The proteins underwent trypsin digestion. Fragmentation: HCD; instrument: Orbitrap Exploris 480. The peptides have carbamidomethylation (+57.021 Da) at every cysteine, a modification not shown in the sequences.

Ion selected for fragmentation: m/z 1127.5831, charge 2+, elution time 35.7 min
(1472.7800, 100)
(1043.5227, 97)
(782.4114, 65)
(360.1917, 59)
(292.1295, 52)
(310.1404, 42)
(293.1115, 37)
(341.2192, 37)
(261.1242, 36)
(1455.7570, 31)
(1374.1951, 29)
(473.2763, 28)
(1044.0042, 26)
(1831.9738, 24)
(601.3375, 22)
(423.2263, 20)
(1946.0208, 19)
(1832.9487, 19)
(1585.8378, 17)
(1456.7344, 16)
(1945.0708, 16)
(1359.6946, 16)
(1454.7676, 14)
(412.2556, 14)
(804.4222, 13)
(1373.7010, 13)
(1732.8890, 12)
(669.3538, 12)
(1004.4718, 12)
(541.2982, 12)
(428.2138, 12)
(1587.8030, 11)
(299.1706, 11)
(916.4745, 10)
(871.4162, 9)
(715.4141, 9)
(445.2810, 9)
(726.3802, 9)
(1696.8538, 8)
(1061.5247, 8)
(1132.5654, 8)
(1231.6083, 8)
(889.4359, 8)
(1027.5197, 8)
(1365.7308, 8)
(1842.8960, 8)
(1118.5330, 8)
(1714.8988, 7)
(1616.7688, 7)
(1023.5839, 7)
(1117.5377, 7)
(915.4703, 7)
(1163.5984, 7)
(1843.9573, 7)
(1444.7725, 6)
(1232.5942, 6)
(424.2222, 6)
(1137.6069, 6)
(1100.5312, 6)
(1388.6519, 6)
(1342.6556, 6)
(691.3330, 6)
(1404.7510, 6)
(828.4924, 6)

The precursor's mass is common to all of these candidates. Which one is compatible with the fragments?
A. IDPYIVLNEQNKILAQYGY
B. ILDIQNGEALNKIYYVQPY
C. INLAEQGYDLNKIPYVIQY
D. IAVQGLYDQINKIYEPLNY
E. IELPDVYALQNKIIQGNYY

C - INLAEQGYDLNKIPYVIQY.

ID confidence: highly likely, 90%
Annotation:
- int. PY, 261.1242
- y2-H2O, 292.1295
- y2-NH3, 293.1115
- int. NLA, 299.1706
- y2, 310.1404
- b3, 341.2192
- int. PYV, 360.1917
- b4, 412.2556
- y3, 423.2263
- int. NLAE, 428.2138
- int. IPYV, 473.2763
- b5, 541.2982
- int. PYVIQ, 601.3375
- b6, 669.3538
- b7, 726.3802
- y6, 782.4114
- b8-H2O, 871.4162
- b8, 889.4359
- b16++, 916.4745
- b9, 1004.4718
- y8, 1023.5839
- b10-NH3, 1100.5312
- b10, 1117.5377
- b10 isotope, 1118.5330
- b11, 1231.6083
- b12-NH3, 1342.6556
- b12, 1359.6946
- y11, 1365.7308
- b13-H2O, 1454.7676
- b13-NH3, 1455.7570
- b13, 1472.7800
- y13, 1585.8378
- y14-NH3, 1696.8538
- b15-H2O, 1714.8988
- b15, 1732.8890
- b16, 1831.9738
- y15, 1842.8960
- b17, 1945.0708